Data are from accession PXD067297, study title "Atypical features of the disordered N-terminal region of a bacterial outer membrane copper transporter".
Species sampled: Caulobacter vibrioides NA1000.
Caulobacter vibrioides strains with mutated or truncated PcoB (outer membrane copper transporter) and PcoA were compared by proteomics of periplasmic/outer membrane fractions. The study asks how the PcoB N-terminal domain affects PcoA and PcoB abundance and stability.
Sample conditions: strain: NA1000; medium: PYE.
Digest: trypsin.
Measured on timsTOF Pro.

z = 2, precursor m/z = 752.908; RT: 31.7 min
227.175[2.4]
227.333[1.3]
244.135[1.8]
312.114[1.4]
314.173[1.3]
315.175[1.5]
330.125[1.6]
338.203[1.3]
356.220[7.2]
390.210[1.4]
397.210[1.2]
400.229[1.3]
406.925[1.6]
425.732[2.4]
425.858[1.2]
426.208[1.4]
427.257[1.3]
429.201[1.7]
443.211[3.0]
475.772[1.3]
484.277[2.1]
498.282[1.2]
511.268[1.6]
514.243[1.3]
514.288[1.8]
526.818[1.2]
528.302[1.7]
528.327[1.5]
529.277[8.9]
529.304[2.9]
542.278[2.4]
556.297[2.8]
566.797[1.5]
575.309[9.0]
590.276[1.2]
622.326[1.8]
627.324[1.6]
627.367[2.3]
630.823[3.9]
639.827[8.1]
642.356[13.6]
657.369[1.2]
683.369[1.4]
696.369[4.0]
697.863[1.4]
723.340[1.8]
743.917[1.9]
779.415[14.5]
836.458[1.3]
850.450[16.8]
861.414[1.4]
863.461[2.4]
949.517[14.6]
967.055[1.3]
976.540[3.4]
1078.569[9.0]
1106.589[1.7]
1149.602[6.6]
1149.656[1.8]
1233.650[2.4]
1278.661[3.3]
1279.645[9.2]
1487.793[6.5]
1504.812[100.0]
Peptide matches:
* LLEAEVAHLEQPR, probability 0.99
Molecular formula: C66H109N19O21 | Bonds covered: 11 of 12 | Measured neutral mass: 1503.801 Da
Explained peaks:
227.175  b2
314.173  int(LEA)
338.203  b3-H2O
356.220  b3
390.210  y6^2
400.229  y3
425.732  y7^2
427.257  b4
429.201  int(EAEV)
443.211  int(LEAE)
511.268  y4-H2O
528.302  a5
529.277  y4
556.297  b5
566.797  y10-NH3^2
575.309  y10^2
630.823  y11-H2O^2
639.827  y11^2
642.356  y5
696.369  y12^2
743.917  prec-H2O^2
779.415  y6
850.450  y7
863.461  b8
949.517  y8
976.540  b9
1078.569  y9
1149.602  y10
1233.650  b11
1278.661  y11
1504.812  prec